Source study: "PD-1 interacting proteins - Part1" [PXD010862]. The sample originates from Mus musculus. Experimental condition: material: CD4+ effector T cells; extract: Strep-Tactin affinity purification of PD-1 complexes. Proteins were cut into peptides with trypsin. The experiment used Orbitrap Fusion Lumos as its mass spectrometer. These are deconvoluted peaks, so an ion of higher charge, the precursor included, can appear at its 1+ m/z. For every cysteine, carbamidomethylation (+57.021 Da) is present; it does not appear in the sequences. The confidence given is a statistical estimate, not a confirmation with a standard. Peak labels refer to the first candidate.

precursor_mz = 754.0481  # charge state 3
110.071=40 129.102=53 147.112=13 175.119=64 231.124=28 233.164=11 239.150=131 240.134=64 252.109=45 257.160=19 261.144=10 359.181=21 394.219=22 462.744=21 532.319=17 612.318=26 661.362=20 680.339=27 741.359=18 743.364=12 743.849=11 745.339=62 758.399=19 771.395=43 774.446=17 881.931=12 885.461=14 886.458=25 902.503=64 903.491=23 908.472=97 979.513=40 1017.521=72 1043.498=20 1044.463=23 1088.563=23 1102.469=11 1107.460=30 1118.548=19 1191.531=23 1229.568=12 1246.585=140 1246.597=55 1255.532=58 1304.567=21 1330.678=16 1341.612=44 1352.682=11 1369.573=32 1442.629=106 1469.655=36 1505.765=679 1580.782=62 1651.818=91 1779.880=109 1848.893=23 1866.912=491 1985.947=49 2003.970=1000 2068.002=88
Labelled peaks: 175.119 is y1 +R, 532.319 is y4 +QTK, 661.362 is y5 +E, 774.446 is y6 +L, 902.503 is y7 +Q, 1017.521 is y8 +D, 1088.563 is y9 +A, 1352.682 is y11 +E[Cation:Na]L, 741.359 is y12 2+ +E, 1580.782 is y13 +V, 1651.818 is y14 +A, 1779.880 is y15 +Q, 1866.912 is y16 +S, 2003.970 is y17 +H, 257.160 is b2 +QK, 394.219 is b3 +H, 680.339 is b6 +SQA, 743.849 is b13 2+, 1043.498 is b18 2+, 881.931 is y15-NH3 2+, 1848.893 is y16-H2O, 1985.947 is y17-H2O, 239.150 is b2-H2O, 240.134 is b2-NH3, 1341.612 is b12-NH3, 1469.655 is b13-NH3, 2068.002 is b18-H2O, 110.071 is immonium H
Putative peptide: QKHSQAVEELADQLEQTKR with a sodium ion in place of a proton (+21.982 Da); the site is not settled (high)
Protein: Myosin-9 (Myh9, Q8VDD5)
Protein positions: 1192-1210
Observed mass: 2259.122 Da